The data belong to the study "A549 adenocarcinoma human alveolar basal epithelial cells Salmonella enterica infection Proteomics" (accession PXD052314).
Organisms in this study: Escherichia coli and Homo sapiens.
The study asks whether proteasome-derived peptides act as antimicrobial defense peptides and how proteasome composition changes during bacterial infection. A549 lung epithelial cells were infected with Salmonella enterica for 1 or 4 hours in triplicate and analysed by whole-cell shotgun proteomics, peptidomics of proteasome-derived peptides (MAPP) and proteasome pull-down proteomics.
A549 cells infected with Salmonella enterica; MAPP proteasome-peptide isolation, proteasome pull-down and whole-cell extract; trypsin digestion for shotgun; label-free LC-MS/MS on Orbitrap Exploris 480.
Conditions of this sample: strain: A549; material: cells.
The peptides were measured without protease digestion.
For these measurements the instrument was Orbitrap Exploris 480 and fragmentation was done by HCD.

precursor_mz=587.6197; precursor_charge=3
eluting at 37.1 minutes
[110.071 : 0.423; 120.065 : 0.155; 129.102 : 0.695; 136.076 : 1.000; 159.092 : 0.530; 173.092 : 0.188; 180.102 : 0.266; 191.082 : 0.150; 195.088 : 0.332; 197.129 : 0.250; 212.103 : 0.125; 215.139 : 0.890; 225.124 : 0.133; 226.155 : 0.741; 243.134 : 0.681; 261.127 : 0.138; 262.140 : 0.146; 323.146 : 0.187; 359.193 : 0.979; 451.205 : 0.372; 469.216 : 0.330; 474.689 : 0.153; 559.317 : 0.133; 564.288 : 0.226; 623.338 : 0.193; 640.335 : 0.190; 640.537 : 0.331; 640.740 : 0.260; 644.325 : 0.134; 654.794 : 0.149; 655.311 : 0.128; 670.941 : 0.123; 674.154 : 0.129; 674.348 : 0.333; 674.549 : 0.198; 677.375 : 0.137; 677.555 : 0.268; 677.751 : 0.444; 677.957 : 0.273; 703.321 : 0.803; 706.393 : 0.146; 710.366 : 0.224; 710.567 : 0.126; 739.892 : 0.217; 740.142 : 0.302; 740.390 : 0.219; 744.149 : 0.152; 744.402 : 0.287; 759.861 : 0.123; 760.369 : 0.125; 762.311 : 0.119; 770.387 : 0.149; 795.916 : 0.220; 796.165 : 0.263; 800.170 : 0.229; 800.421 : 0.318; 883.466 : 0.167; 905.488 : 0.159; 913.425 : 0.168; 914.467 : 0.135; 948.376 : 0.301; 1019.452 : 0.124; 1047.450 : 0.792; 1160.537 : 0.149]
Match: ELLPNSGHGPDGEVPKD
Reliability: 90%
Also possible: none
Monoisotopic mass: 1759.8377 Da; Precursor error: -0.2 ppm; Backbone bonds with an ion: 7 of 16; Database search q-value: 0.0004; From protein: Interferon regulatory factor 3 (IRF3, Q14653); Position in protein: 298-314; Taxon: Homo sapiens; Precursor neutral mass: 1759.837 Da; Order not shown by the fragments: E1-L2, N5-H8, G9-D11, G12-V14, K16-D17
Peak labels: y3 359.193, a2 215.139, y14++ 703.321, b2 243.134, H immonium 110.071, y14+++ 469.216, y3++ 180.102, y9 913.425, y13++ 654.794, y2 262.140, y6 644.325, b2-H2O 225.124, y15++ 13C 760.369, y15++ 759.861